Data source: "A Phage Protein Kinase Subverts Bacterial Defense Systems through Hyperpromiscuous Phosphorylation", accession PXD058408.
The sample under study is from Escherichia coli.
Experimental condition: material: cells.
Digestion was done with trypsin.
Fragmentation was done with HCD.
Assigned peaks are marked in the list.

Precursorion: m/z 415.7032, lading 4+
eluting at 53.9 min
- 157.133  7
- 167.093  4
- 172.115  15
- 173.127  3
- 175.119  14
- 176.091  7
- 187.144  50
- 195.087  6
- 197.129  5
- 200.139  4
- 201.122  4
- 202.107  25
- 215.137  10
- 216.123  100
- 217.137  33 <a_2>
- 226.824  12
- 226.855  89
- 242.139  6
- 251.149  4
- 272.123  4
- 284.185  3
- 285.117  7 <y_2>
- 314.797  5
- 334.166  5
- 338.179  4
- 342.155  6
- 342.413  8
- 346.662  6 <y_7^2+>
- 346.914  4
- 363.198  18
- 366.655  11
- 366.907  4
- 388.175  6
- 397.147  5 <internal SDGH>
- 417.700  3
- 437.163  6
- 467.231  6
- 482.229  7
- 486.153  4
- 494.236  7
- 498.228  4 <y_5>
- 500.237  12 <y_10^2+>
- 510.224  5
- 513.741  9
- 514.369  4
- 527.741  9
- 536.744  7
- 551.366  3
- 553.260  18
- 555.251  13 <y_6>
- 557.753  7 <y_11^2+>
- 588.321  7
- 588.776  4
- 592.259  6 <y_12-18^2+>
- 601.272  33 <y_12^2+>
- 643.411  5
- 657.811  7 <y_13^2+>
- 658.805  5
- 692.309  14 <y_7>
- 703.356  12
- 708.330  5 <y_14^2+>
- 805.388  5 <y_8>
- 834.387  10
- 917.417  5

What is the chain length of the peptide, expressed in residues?
16 residues.

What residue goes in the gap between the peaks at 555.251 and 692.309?
Between the peaks lies a gap of 137.058, matching histidine (H), for which the residue mass is 137.059.

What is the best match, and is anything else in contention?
{"MLTLSDGHLHGGVGHE": "99%"}

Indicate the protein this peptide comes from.
Cell division ATP-binding protein FtsE (ftsE, P0A9R9), residues 207 to 222.

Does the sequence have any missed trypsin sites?
None.

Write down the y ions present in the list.
y2, y5, y6, y7, y8, y10, y11, y12, y13 and y14.

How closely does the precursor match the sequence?
The calculated m/z is 415.7031, so the error is +0.1 ppm.